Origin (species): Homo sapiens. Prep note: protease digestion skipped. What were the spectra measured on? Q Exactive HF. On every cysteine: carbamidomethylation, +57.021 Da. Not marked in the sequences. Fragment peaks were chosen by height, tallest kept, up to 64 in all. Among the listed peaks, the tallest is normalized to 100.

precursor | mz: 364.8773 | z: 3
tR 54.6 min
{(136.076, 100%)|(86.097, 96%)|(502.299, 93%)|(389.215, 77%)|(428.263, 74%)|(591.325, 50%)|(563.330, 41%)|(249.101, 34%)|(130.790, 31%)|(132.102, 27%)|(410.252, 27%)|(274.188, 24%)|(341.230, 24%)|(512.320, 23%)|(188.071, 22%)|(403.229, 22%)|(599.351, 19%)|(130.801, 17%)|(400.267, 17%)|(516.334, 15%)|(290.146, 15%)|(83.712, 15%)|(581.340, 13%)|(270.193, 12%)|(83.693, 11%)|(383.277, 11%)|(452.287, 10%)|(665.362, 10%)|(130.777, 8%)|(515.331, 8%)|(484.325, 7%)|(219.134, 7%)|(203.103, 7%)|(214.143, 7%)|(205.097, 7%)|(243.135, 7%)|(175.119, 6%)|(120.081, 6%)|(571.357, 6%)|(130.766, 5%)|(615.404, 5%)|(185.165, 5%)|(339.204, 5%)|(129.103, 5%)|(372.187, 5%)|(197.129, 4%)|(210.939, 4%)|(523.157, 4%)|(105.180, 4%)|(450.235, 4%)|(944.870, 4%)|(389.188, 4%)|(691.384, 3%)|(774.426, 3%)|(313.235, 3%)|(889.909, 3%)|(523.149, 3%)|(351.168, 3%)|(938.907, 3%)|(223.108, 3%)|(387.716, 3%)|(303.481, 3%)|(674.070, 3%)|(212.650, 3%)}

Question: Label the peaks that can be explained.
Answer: imm Y (136.076), imm L/I (86.097), y(4) (502.299), y(3) (389.215), b(4) (428.263), b(5) (591.325), a(5) (563.330), b(4)-H2O (410.252), y(2) (274.188), b(3) (341.230), a(4) (400.267), b(2) (270.193), y(5) (665.362), y(3)-NH3 (372.187), a(3) (313.235)

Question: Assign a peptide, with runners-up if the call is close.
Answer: RLASYLDRV [very high, 99%]

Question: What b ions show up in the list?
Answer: b2, b3, b4 and b5.

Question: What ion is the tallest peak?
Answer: m/z: 136.076 | Ion: imm Y | Description: the immonium ion of tyrosine

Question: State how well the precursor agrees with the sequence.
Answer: From the calculated m/z, 364.8769, an error of +1.2 ppm follows.